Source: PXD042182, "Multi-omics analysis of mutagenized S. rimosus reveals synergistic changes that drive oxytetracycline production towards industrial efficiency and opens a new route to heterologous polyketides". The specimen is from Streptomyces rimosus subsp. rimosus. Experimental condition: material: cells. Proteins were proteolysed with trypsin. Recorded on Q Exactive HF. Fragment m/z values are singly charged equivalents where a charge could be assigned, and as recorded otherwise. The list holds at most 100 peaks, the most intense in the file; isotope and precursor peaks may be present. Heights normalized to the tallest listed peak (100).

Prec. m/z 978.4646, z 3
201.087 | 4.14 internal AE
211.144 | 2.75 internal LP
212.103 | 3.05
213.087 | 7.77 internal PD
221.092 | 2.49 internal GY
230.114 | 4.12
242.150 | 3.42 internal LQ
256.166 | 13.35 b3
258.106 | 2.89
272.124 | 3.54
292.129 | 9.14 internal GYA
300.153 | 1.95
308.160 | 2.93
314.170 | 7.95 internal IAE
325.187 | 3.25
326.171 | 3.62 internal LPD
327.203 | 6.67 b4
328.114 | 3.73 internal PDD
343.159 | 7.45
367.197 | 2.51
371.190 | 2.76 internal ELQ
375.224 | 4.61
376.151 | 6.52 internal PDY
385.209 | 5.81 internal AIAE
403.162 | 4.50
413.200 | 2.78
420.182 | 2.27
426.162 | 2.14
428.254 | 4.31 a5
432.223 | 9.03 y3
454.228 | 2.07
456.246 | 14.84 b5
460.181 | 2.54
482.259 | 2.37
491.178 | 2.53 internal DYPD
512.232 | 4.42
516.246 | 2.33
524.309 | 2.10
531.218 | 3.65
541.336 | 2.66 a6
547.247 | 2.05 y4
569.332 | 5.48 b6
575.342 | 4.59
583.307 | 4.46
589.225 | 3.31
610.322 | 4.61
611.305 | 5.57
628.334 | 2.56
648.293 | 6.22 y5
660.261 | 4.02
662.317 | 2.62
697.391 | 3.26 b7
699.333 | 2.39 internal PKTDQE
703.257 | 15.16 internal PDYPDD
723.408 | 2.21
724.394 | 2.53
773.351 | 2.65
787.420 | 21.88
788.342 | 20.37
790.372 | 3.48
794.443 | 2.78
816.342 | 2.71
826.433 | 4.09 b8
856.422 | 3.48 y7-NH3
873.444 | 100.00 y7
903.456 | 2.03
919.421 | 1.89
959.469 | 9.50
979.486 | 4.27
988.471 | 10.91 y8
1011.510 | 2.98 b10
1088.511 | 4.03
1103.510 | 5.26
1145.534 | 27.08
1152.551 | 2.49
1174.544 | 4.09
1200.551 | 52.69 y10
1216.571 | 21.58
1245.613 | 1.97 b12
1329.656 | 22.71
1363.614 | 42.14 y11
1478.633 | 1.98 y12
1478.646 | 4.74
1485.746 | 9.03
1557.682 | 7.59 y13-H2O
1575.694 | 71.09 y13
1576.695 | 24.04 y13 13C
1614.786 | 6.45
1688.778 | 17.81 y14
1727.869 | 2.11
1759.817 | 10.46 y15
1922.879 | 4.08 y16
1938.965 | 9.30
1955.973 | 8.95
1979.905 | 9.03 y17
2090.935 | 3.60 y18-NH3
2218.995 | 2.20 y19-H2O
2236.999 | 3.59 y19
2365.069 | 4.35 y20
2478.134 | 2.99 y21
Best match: AAIAELQEQGYALPDYPDDPKTDQER (0.99)
Modifications: none | Chemical formula: C127H193N33O47 | Calculated monoisotopic mass: 2932.3727 Da | Bonds covered: 19 of 25 | From protein: Isocitrate dehydrogenase [NADP] (icd2, A0ABY3ZAJ5) | Observed mass: 2932.372 Da